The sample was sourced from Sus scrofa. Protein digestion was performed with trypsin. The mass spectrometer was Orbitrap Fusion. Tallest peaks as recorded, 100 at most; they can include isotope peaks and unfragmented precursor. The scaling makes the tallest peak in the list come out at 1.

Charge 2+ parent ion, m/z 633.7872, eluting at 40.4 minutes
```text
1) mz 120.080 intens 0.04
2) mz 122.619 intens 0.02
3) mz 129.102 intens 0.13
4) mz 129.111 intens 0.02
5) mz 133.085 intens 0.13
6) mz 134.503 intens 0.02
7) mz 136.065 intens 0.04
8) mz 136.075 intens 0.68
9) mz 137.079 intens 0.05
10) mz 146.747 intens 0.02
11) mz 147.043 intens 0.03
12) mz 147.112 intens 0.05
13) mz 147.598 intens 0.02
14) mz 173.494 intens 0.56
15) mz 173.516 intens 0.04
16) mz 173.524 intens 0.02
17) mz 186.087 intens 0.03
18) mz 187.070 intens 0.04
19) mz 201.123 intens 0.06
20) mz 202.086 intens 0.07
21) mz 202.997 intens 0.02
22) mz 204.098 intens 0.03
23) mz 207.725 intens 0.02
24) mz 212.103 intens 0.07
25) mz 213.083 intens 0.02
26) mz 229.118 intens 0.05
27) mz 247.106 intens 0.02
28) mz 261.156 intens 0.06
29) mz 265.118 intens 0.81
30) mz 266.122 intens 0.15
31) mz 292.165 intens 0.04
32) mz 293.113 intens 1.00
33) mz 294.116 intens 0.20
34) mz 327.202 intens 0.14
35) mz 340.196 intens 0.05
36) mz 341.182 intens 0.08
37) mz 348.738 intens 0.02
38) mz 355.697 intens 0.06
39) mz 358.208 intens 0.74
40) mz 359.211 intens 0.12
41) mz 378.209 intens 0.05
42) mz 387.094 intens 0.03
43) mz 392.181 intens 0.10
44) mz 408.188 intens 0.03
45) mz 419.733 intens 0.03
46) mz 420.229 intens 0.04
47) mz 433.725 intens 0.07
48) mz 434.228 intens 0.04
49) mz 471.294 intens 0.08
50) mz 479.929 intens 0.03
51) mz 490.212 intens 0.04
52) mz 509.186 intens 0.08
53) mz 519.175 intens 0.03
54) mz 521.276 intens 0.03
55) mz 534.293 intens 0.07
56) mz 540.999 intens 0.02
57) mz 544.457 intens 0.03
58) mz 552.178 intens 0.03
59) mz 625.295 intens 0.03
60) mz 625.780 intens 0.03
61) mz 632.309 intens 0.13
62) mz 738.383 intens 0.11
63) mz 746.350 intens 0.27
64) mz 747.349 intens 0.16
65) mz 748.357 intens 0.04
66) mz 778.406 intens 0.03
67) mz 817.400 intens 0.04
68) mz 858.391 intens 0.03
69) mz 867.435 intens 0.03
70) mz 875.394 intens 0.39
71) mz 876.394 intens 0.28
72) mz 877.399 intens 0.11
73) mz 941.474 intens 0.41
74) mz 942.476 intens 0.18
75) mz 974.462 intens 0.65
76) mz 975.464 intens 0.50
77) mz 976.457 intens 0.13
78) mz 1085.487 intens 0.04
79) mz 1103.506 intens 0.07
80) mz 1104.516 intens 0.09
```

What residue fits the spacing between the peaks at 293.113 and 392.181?
The two peaks differ by 99.068; this matches valine (V), residue mass 99.068.

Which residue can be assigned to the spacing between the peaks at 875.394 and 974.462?
Difference 99.068, in line with valine (V) (residue mass 99.068).

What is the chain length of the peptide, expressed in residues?
Length: 10 residues.

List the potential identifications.
YEVENC[Carboxymethyl]LPNK - 99%

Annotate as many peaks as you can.
y1 147.112; y2 261.156; y3 358.208; y4 471.294; y6 746.350; y7 875.394; y8 974.462; y9 1103.506; b2 293.113; b3 392.181; y1-H2O 129.102; y3-H2O 340.196; y3-NH3 341.182; y9-H2O 1085.487; a2 265.118; int. EV-CO 201.123; int. PN 212.103; int. EV 229.118; imm(Y) 136.075; imm(Y) M+1 137.079; a2 M+1 266.122; b2 M+1 294.116; y3 M+1 359.211; y6 M+1 747.349; y6 M+2 748.357; y7 M+1 876.394; y7 M+2 877.399; y8 M+1 975.464; y9 M+1 1104.516

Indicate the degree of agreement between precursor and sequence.
The m/z calculates to 633.7872, so the error is 0.0 ppm.

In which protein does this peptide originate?
Alpha-2-macroglobulin (A2M, A0A8D1JCS4), residues 606 to 615 (not unique: other genes encoding it, 11).

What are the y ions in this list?
y1, y2, y3, y4, y6, y7, y8 and y9.